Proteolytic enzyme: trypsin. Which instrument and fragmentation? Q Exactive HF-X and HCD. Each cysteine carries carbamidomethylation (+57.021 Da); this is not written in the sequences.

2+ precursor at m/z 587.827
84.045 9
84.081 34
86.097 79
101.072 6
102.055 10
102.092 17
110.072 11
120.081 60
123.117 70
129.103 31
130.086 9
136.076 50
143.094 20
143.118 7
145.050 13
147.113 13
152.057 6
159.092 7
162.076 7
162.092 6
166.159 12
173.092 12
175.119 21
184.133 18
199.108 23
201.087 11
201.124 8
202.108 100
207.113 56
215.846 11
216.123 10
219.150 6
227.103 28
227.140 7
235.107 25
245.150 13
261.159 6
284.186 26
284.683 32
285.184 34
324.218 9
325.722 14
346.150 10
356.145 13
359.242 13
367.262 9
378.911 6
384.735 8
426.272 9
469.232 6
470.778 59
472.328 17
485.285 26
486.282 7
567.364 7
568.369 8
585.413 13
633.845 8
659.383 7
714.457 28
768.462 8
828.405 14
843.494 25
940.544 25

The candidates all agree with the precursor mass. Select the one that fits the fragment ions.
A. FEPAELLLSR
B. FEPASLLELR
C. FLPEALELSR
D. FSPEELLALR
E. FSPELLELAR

It is D, FSPEELLALR. The b and y ions that match come to 1 for A, 1 for B, 2 for C, 9 for D and 7 for E.

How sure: 0.99
Explained peaks:
84.045,Imm-E-H2O
86.097,Imm-L/I
102.055,Imm-E
120.081,Imm-F
175.119,y(1)
207.113,a(2)
235.107,b(2)
356.145,int PEE
359.242,y(3)
469.232,int PEEL
470.778,y(8)^2
472.328,y(4)
585.413,y(5)
714.457,y(6)
843.494,y(7)
940.544,y(8)